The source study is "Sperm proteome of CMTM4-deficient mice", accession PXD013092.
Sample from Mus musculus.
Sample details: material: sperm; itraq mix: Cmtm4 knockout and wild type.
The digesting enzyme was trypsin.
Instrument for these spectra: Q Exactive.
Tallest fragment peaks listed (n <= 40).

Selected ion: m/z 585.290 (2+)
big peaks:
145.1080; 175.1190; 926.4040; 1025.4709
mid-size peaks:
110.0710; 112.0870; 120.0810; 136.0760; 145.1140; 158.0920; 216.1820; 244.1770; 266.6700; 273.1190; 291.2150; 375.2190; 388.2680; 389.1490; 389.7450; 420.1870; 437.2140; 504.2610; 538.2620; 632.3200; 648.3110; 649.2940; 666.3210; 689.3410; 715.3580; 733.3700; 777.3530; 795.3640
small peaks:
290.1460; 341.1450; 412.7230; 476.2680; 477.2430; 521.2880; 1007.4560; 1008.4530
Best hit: [iTRAQ4plex]-VMEQTFDR
Assignment confidence: high, 99%
Other contenders: nothing close
Modified residues: an iTRAQ 4-plex tag on the N-terminus
Theoretical neutral mass: 1168.5668 Da
Explained intensity: 69%
Bonds covered: 7 of 7
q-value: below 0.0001
Observed mass: 1168.565 Da
Order taken from the database: none
Peak annotations: 175.1190 y1; 290.1460 y2; 437.2140 y3; 538.2620 y4; 666.3210 y5; 795.3640 y6; 926.4040 y7; 244.1770 b1; 375.2190 b2; 504.2610 b3; 632.3200 b4; 733.3700 b5; 158.0920 y1-NH3; 273.1190 y2-NH3; 420.1870 y3-NH3; 648.3110 y5-H2O; 649.2940 y5-NH3; 777.3530 y6-H2O; 715.3580 b5-H2O; 216.1820 a1; 476.2680 a3; 389.1490 int. MEQ; 112.0870 imm(R-NH3); 120.0810 imm(F); 145.1080 cleaved tag